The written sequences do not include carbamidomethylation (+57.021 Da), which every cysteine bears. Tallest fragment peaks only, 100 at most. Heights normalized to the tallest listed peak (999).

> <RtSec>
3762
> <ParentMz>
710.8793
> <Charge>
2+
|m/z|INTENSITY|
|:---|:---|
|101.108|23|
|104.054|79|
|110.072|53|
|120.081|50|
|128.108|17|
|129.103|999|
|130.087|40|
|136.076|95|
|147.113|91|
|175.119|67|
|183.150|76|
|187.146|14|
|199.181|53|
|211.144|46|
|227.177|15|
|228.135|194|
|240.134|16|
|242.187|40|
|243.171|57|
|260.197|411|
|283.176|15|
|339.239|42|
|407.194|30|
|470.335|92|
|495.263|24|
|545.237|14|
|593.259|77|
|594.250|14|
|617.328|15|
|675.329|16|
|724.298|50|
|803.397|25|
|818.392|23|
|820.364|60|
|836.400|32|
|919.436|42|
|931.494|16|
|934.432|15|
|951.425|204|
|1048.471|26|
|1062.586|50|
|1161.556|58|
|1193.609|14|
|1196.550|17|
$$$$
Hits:
#1 GGLMGEKYDPIKL (0.99)
Error: +0.6 ppm | Explained intensity: 43%
Interpreted peaks:
  260.197 y2
  470.335 y4
  1062.586 y9
  228.135 b3
  545.237 b6
  836.400 b8
  951.425 b9
  1048.471 b10
  1161.556 b11
  242.187 y2-H2O
  243.171 y2-NH3
  818.392 b8-H2O
  339.239 internal-PIK
  407.194 internal-KYD
  101.108 immonium K
  104.054 immonium M
  136.076 immonium Y

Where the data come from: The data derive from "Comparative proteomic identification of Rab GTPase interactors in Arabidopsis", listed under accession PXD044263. This one is from Arabidopsis thaliana. Experimental condition: strain: Col-0; material: roots; treatment: naphthyl acetic acid; dose: 5 µM; time: 3 days after treatment (17 days growth); medium: 0.3x Murashige and Skoog, 1% sucrose, liquid; extract: anti-GFP co-immunoprecipitation of crosslinked microsomes. Cleavage enzyme: trypsin. Acquired on Q Exactive.